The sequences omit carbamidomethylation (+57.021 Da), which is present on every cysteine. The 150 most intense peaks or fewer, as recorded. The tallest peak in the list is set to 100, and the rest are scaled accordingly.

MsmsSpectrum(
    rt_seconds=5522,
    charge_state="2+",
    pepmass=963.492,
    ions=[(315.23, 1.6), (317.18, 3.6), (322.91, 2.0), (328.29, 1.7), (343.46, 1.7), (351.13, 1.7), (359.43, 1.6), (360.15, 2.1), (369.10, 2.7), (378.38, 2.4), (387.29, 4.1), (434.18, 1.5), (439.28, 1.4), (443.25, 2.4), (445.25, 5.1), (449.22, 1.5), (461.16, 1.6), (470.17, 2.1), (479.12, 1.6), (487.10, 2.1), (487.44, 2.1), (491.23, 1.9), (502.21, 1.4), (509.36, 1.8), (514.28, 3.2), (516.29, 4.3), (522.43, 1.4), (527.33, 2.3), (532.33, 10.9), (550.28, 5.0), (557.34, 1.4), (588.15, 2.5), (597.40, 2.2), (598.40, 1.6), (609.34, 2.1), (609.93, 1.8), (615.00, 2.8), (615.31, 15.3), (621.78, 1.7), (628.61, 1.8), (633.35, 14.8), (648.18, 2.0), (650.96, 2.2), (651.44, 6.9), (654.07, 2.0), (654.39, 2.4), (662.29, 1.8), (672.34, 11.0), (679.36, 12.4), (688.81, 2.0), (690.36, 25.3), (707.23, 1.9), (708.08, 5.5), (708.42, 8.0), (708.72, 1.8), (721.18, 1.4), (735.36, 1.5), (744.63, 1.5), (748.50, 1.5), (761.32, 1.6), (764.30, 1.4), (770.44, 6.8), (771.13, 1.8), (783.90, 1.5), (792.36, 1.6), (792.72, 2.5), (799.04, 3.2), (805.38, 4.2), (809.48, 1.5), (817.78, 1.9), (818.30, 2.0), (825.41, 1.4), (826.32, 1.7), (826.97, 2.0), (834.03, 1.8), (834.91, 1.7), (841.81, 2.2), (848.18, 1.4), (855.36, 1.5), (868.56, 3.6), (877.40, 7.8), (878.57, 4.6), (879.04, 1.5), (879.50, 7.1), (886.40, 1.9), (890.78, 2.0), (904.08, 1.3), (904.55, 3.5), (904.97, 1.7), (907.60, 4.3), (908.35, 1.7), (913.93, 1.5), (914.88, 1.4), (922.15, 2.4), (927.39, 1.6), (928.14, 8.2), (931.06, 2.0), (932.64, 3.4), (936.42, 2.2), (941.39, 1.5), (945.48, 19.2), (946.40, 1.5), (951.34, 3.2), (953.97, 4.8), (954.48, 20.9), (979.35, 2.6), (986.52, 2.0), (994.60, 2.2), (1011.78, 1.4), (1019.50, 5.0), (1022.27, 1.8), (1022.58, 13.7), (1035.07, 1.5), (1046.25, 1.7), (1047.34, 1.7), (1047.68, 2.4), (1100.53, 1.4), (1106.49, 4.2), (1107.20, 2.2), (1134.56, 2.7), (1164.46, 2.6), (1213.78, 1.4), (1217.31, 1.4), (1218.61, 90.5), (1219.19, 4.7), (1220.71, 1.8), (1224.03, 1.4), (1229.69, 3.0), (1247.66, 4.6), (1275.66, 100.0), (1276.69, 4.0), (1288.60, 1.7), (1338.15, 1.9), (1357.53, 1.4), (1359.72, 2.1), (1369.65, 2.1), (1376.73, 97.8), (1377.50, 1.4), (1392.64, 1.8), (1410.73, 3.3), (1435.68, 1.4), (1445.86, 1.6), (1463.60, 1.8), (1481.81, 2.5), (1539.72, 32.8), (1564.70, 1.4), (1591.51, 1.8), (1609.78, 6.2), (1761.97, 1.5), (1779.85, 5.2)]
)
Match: ATTLYTGPVDDIYAQGIK (confidence 0.99)
Share of listed intensity explained: 67%
Cleavages seen: 16 of 17
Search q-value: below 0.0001
Taxon: Prymnesium parvum
Precursor neutral mass: 1924.969 Da
Explained peaks:
* 317.18 = y3
* 387.29 = b4
* 445.25 = y4
* 516.29 = y5
* 532.33 = b5-H2O
* 550.28 = b5
* 633.35 = b6-H2O
* 651.44 = b6
* 679.36 = y6
* 688.81 = y13²⁺
* 690.36 = b7-H2O
* 708.42 = b7
* 770.44 = y14²⁺
* 805.38 = b8
* 826.97 = y15²⁺
* 877.40 = y16²⁺
* 904.55 = b9
* 907.60 = y8
* 928.14 = y17²⁺
* 954.48 = precursor-H2O²⁺
* 1019.50 = b10
* 1022.58 = y9
* 1106.49 = a11
* 1134.56 = b11
* 1218.61 = y11
* 1229.69 = b12-H2O
* 1247.66 = b12
* 1275.66 = y12
* 1276.69 = y12 M+1
* 1359.72 = y13-NH3
* 1376.73 = y13
* 1410.73 = b13
* 1481.81 = b14
* 1539.72 = y14
* 1609.78 = b15
* 1779.85 = b17

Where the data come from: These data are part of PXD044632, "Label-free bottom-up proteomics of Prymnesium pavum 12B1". The sample was prepared from Prymnesium parvum. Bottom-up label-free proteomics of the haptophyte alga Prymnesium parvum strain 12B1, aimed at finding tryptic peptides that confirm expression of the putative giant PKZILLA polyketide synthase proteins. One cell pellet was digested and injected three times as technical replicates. Sample conditions: strain: 12B1; material: lyophilized cell pellet; extract: tryptic peptides (urea/SDS lysate). The peptides result from digestion with trypsin. The fragmentation method was CID, and the measurements were made on Orbitrap Fusion. Fragment m/z values are accurate only to about 0.5.